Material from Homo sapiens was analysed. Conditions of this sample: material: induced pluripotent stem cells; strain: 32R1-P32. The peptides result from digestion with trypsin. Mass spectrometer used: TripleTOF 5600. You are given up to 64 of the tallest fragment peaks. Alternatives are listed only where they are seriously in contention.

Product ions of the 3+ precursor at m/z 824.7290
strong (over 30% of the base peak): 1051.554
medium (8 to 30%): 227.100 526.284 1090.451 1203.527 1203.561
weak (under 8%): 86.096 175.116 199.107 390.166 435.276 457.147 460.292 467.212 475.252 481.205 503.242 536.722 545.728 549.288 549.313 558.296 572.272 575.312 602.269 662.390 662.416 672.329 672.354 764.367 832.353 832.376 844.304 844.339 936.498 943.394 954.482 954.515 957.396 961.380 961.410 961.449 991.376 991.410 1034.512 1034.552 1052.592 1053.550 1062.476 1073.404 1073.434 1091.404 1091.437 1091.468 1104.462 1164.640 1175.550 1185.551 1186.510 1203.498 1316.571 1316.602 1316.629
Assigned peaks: {"86.10": "imm. L/I", "536.72": "b_10-H2O^2+", "545.73": "b_10^2+", "602.27": "b_11^2+", "1090.45": "b_10", "1203.53": "b_11", "1316.63": "b_12"}
Best match: C[Carbamidomethyl]SHLTDAGFTLLARNC[Carbamidomethyl]HELEK 60%
Observed mass: 2471.165 Da